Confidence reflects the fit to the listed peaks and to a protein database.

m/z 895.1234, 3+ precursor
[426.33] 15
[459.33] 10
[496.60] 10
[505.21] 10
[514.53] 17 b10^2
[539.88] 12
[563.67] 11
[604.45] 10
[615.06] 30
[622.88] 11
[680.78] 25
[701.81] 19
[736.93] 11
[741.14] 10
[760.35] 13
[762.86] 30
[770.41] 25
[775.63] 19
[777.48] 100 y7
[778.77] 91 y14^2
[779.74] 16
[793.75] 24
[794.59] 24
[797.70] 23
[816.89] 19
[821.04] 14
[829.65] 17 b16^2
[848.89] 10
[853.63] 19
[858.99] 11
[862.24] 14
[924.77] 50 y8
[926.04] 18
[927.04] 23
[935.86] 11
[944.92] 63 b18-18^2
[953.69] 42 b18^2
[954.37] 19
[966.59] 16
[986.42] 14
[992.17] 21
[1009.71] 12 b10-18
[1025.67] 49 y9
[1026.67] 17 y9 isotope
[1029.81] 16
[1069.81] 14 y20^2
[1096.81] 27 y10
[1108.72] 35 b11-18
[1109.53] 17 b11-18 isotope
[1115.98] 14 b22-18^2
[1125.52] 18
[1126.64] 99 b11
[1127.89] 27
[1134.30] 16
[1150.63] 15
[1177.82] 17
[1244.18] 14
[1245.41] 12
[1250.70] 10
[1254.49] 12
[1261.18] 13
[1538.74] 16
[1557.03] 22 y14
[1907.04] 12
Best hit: ETVSQRPGATVPTDFATFPSSAFLR as its M+1 isotope, more likely than not; or ETVSQ[Deamidated]RPGATVPTDFATFPSSAFLR, less likely
Measured neutral mass: 2682.348 Da (M+1 peak)

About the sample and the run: In terms of species, the sample is from Bos taurus. Sample conditions: material: brain cortex; health: healthy; treatment: adult (7-12 years). The digest was prepared with trypsin. The spectra come from LTQ Orbitrap, and fragmentation was by CID. MS2 resolution: low (0.5 m/z tolerance).